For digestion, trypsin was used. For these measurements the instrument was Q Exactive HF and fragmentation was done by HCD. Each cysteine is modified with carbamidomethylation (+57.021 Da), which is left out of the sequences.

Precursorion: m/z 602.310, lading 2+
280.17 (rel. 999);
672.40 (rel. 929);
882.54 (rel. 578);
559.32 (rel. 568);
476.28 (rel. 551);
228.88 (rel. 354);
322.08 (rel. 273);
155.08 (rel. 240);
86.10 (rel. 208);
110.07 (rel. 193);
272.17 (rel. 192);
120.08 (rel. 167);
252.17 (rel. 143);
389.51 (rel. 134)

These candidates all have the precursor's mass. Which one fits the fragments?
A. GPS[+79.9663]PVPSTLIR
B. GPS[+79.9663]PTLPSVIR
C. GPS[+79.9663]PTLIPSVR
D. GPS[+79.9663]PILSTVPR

Answer: D (GPS[+79.9663]PILSTVPR). Matched b and y ions: 3 for A, 3 for B, 3 for C and 7 for D.

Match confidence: confident
Assigned peaks: 86.10 is immonium L/I, 155.08 is b2, 272.17 is y2, 280.17 is y5 2+, 322.08 is b3, 476.28 is y9-H3PO4 2+, 559.32 is y5, 672.40 is y6, 882.54 is y8